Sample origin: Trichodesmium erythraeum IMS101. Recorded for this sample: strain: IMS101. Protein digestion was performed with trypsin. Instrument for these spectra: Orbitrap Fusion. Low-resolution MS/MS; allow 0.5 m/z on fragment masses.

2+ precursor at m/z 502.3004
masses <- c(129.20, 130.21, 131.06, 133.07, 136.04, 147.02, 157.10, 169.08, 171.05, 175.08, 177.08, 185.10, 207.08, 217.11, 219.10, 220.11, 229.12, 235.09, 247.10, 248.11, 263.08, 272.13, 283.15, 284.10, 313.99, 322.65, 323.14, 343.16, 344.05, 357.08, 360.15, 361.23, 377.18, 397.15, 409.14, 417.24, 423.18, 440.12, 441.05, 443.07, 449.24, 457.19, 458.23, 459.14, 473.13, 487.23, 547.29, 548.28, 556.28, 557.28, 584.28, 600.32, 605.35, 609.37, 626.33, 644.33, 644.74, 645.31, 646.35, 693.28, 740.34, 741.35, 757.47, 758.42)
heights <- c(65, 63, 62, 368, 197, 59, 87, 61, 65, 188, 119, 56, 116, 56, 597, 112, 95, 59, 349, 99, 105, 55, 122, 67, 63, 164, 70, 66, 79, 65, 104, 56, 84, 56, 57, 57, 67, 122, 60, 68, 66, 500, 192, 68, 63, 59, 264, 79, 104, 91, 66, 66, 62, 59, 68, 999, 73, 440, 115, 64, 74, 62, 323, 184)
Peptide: FVLPGLTTR
Reliability: confident
Formula: C47H78N12O12 | Calculated monoisotopic mass: 1002.5862 Da | Error: +0.0 ppm | Matched intensity: 51% | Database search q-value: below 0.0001 | Protein match: Sec-independent protein translocase protein TatC (tatC, Q114K5) | Protein positions: 140-148 | Residues the ladder does not order: F1-V2, G5-L6
What each peak is: y1-18 = 157.10 | y1 = 175.08 | a2 = 219.10 | b2-18 = 229.12 | b2 = 247.10 | y6^2 = 322.65 | b3 = 360.15 | y3 = 377.18 | b4 = 457.19 | b4 M+1 = 458.23 | y5 = 547.29 | y5 M+1 = 548.28 | b6-18 = 609.37 | y6-18 = 626.33 | y6 = 644.33 | y7-17 = 740.34 | y7 = 757.47 | y7 M+1 = 758.42